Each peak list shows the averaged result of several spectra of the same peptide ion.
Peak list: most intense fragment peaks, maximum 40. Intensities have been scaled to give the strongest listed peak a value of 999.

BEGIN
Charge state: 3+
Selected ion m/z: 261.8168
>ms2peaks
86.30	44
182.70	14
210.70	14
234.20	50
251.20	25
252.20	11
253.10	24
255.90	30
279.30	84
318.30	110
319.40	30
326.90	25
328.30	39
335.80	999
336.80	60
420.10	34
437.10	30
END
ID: LLHGESK (prob. 99%)
Calculated monoisotopic mass: 782.4287 Da | From protein: Isocitrate lyase (aceA, P0A9G6) | Stretches of unproven order: G4-E5, S6-K7
Matched peaks: 234.20: y2+ | 420.10: y4+ | 279.30: y5++ | 335.80: y6++ | 255.90: prec-H2O+++

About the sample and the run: Source species: Escherichia coli. Precursor fragmentation: CID. The fragment scans are low resolution (about ±0.5 m/z).